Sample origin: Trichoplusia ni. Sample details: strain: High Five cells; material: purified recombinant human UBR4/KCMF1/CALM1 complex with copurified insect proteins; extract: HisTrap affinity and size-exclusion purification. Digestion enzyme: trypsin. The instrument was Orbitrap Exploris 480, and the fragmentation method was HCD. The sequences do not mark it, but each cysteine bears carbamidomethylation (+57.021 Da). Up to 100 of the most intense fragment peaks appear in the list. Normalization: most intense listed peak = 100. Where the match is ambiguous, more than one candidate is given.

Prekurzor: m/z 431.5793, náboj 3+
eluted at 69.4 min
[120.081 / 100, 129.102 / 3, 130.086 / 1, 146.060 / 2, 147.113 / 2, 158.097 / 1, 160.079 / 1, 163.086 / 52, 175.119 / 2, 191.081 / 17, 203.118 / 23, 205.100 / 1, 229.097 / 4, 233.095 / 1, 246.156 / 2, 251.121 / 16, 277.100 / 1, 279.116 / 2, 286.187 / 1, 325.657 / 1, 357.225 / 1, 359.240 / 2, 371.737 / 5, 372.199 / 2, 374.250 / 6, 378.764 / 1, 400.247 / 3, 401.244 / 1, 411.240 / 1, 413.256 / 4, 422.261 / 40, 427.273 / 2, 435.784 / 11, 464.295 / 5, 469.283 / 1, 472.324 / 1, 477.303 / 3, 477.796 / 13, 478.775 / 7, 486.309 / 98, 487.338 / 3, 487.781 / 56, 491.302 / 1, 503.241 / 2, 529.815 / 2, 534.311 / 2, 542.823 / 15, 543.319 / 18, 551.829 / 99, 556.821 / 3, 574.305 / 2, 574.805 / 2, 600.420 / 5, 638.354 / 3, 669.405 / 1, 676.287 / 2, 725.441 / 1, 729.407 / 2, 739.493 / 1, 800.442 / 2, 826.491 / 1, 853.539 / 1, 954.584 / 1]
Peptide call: [Carbamyl]-FMTNRLLARK - strong, 90%
PTMs: carbamylation on the N-terminus | Elemental formula: C56H97N19O14S | Explained intensity: 69% | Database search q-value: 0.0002 | Protein's organism: Trichoplusia ni | Stretches of unproven order: A8-R9
Identified fragments:
ion	m/z
immonium F	120.081
y1-H2O	129.102
y1-NH3	130.086
y1	147.113
a1	163.086
b1	191.081
MT-CO internal	205.100
MT internal	233.095
y2-NH3	286.187
y3-NH3	357.225
TNR internal	372.199
y3	374.250
y6^2	378.764
y7-NH3^2	427.273
y7^2	435.784
y8-H2O^2	477.303
y8-NH3^2	477.796
y8^2	486.309
y4	487.338
MTNR internal	503.241
y9-H2O^2	542.823
y9-NH3^2	543.319
y9^2	551.829
y5	600.420
b5-NH3	676.287
y6-NH3	739.493
y7-NH3	853.539
y8-NH3	954.584